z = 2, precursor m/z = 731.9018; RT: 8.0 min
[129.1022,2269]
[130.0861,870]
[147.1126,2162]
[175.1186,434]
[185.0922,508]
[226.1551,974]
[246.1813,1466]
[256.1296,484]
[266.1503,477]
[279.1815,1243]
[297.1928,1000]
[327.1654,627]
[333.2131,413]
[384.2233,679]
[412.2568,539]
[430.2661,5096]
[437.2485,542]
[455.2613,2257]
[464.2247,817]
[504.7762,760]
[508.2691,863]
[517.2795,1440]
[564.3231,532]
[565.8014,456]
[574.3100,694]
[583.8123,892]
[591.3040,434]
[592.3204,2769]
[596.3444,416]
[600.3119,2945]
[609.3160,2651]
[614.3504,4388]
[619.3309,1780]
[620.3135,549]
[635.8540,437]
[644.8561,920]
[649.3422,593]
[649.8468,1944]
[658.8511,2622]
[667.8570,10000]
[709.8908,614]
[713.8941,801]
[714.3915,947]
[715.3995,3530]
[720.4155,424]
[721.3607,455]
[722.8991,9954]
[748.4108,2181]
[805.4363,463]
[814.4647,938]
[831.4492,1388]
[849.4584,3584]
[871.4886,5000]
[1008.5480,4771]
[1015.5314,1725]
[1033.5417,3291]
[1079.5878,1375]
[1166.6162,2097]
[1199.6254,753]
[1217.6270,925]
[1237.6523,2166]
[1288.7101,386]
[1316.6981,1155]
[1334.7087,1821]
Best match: KPASAHGVTPSPSVK
Probability: 90%
Other contenders: none found
Modified residues: none; Monoisotopic mass: 1461.7940 Da; Precursor error: -3.4 ppm; Protein's organism: Akkermansia muciniphila
Fragment matches:
129.1022  y1-18
130.0861  y1-17
147.1126  y1
185.0922  int(PS)
226.1551  b2
246.1813  y2
256.1296  int(PAS)
279.1815  b3-18
297.1928  b3
327.1654  int(PASA)
333.2131  y3
384.2233  b4
412.2568  y4-18
430.2661  y4
437.2485  b5-18
455.2613  b5
464.2247  int(PASAH)
504.7762  y10(2+)
508.2691  b11-18(2+)
517.2795  b11(2+)
564.3231  a6
565.8014  b12(2+)
574.3100  b6-18
583.8123  y12(2+)
592.3204  b6
596.3444  y6-18
600.3119  b13-18(2+)
609.3160  b13(2+)
614.3504  y6
619.3309  y13(2+)
649.3422  b7
649.8468  b14-18(2+)
658.8511  b14(2+)
667.8570  y14(2+)
715.3995  y7
720.4155  a8
722.8991  parent-18(2+)
748.4108  b8
814.4647  y8
831.4492  b9-18
849.4584  b9
871.4886  y9
1008.5480  y10
1015.5314  b11-18
1033.5417  b11
1079.5878  y11
1166.6162  y12
1199.6254  b13-18
1217.6270  b13
1237.6523  y13
1316.6981  b14
1334.7087  y14

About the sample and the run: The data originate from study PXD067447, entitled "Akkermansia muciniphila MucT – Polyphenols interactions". In terms of species, the sample is from Akkermansia muciniphila ATCC BAA-835. The sample: strain: MucT (ATCC BAA-835); material: cells; medium: basal medium; treatment: vehicle control; time: 12 h. The protease here was trypsin. Spectra were acquired by HCD fragmentation; the instrument was Orbitrap Exploris 480.